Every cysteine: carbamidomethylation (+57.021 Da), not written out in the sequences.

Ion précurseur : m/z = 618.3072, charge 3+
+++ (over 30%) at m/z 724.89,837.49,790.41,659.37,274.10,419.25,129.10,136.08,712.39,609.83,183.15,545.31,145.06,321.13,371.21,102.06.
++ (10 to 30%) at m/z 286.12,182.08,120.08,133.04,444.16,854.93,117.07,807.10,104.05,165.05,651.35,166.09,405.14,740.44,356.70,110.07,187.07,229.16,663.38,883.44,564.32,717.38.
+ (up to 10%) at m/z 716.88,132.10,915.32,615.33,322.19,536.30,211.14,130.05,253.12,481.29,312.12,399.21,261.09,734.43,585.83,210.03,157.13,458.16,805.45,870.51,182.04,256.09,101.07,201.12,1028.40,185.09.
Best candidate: SGEMMVEQRAAVIERF (0.99)
Calculated monoisotopic mass: 1851.8971 Da | Matched intensity: 47% | Bond coverage: 13 of 15 | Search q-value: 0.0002
Assignments: 101.07 immonium Q | 102.06 immonium E | 104.05 immonium M | 117.07 a2 | 120.08 immonium F | 145.06 b2 | 166.09 y1 | 187.07 int(GE) | 256.09 b3-H2O | 261.09 int(EM) | 274.10 b3 | 322.19 y2 | 405.14 b4 | 481.29 y8²⁺ | 545.31 y9²⁺ | 564.32 y4 | 609.83 y10²⁺ | 659.37 y11²⁺ | 663.38 y5 | 724.89 y12²⁺ | 734.43 y6 | 790.41 y13²⁺ | 854.93 y14²⁺ | 883.44 y15²⁺

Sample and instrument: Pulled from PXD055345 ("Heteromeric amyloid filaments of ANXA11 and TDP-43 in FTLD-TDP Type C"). The biological material was derived from Homo sapiens. The sample: material: prefrontal cortex, sarkosyl-insoluble filament extract; clinical group: FTLD-TDP type C; extract: sarkosyl-insoluble, chymotrypsin digest; fraction: 3. The peptides come from proteins digested with chymotrypsin. Mass spectrometer: Q Exactive Plus. Fragmentation method: HCD.